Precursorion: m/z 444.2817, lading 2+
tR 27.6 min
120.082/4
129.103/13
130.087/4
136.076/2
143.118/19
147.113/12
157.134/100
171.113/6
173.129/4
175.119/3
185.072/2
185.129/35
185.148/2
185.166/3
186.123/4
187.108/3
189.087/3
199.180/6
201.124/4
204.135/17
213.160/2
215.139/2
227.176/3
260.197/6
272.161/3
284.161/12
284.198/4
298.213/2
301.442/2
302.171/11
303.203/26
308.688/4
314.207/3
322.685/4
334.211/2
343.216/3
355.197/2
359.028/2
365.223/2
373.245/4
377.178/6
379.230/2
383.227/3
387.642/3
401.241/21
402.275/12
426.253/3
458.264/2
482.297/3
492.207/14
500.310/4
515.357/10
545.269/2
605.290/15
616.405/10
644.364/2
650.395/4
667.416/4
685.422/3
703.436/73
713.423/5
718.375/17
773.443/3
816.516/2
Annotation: {"147.11": "y1 +K", "204.14": "y2 +G", "303.20": "y3 +V", "402.28": "y4 +V", "515.36": "y5 +L", "616.41": "y6 +T", "703.44": "y7 +S", "816.52": "y8 +L", "185.13": "b2 +AL", "272.16": "b3 +S", "129.10": "y1-H2O", "130.09": "y1-NH3", "186.12": "y2-H2O", "187.11": "y2-NH3", "685.42": "y7-H2O", "343.22": "y7-H2O(2+)", "355.20": "b4-H2O", "157.13": "a2", "173.13": "internal LS-CO", "185.17": "internal LV-CO", "189.09": "internal ST", "201.12": "internal LS", "213.16": "internal LV", "215.14": "internal TL", "284.16": "internal LST-H2O", "302.17": "internal LST", "314.21": "internal TLV", "401.24": "internal STLV"}
Candidate sequences: {"ALSTLVVGK": "confident"}
Modifications: none
Theoretical neutral mass: 886.5488 Da
Precursor mass error: +0.1 ppm
Matched intensity: 70%
Bond coverage: 8 of 8
Source protein: Mitochondrial enolase superfamily member 1 (enosf1, F1Q510)
Species: Danio rerio
Neutral mass: 886.549 Da

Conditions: The sample derives from Danio rerio. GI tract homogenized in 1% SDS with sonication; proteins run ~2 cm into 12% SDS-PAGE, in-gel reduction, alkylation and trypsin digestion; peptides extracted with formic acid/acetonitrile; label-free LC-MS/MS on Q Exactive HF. Sample conditions: material: gastrointestinal tract. Proteins were proteolysed with trypsin. Instrument: Q Exactive HF (fragmentation by HCD).